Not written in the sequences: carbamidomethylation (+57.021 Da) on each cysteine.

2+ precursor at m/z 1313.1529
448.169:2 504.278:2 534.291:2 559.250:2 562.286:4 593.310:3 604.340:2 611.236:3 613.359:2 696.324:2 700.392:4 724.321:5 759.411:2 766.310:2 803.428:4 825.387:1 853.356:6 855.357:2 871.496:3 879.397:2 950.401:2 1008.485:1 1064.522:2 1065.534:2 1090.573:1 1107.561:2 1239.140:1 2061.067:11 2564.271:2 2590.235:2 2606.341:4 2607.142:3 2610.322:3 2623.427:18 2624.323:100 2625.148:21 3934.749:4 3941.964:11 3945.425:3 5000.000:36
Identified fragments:
448.169	b4
611.236	b5
696.324	a6
724.321	b6
853.356	b7
950.401	b8
1064.522	y8
1065.534	y8 M+1
Peptide: CGMVYLEPSILGLQPFVECWVK
Estimated probability: 90%
Molecular formula: C121H185N27O32S3; Monoisotopic mass: 2624.2841 Da; Share of listed intensity explained: 8%; Bonds covered: 6 of 21; Residues whose order the peaks leave open: C1-V4, S9-Q14, P15-K22

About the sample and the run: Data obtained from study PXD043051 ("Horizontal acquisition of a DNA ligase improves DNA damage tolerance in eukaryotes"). Sample: Adineta vaga. Experimental condition: material: whole animal soluble protein extract. The protein sample was treated with trypsin for digestion. Mass spectrometer: timsTOF Pro.